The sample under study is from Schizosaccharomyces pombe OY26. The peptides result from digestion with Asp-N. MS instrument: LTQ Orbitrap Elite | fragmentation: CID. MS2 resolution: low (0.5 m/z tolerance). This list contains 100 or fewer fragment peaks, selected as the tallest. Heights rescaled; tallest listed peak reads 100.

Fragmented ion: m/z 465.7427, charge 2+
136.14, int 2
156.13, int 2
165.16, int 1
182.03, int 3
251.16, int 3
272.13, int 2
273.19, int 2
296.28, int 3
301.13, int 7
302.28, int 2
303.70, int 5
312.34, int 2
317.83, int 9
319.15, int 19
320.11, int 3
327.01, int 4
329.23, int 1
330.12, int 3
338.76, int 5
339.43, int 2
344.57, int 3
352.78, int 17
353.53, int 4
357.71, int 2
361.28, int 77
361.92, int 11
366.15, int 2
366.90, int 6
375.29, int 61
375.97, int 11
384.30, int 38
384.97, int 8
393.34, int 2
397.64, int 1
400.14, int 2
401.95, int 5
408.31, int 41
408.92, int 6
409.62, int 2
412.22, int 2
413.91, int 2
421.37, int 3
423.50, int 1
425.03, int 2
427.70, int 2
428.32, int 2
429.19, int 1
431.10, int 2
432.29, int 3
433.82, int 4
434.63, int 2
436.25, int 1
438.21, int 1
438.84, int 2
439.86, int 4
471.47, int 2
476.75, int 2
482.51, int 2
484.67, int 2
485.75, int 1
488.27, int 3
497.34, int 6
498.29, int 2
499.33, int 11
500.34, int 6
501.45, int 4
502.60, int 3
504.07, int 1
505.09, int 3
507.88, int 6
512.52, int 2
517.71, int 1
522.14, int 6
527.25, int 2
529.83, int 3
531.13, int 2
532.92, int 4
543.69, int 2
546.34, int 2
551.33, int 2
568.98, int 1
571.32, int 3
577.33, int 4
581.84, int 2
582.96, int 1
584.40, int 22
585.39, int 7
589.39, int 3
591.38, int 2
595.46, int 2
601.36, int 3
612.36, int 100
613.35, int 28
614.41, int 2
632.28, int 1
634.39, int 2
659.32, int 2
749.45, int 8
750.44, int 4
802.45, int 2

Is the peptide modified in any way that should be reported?
No reportable modification.

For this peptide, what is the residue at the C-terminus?
Tyrosine, written Y.

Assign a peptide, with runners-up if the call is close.
* DRLNIHY - very strong, 99%

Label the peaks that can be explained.
  612.36 b(5)
  375.29 b(6)²⁺
  408.31 y(6)²⁺
  613.35 b(5) 13C
  584.40 a(5)
  319.15 y(2)
  499.33 b(4)
  749.45 b(6)
  301.13 y(2)-H2O
  750.44 b(6) 13C
  432.29 y(3)
  182.03 y(1)
  272.13 b(2)

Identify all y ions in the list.
y1, y2, y3 and y6.